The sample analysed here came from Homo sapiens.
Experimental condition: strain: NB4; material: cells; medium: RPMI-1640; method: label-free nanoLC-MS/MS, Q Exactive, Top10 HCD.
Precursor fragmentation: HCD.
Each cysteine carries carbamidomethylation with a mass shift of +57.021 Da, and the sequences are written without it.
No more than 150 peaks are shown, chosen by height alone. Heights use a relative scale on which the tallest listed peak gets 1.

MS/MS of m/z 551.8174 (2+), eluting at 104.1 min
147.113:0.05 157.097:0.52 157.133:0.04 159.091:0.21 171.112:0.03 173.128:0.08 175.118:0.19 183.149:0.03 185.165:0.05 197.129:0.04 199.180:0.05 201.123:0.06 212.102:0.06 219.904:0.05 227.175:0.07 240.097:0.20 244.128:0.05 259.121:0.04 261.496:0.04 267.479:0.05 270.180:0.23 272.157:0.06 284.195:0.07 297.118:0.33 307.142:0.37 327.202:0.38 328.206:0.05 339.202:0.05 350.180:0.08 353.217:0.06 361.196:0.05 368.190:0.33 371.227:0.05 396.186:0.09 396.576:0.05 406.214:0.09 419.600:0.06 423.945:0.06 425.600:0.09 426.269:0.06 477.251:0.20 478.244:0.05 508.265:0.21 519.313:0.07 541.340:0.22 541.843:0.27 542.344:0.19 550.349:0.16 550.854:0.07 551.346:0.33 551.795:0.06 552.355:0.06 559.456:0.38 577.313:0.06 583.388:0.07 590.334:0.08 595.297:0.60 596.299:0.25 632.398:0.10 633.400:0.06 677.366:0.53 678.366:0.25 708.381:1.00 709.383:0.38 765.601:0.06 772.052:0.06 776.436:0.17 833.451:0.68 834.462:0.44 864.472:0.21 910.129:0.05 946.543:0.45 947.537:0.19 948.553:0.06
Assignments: 147.113 y1, 307.142 y2, 406.214 y3, 477.251 y4, 590.334 y5, 677.366 y6, 776.436 y7, 833.451 y8, 946.543 y9, 157.097 b1, 270.180 b2, 327.202 b3, 426.269 b4, 244.128 internal GVS, 284.195 internal LAV, 371.227 internal VSLA, 328.206 b3 13C, 678.366 y6 13C
Shortlist:
1. [+43.0058]-ILGVSLAVCK (confidence 0.99)
Modifications: carbamylation on the N-terminus
Chemical formula: C48H87N13O14S
Precursor mass error: -1.2 ppm
Explained intensity: 34%
Precursor neutral mass: 1101.620 Da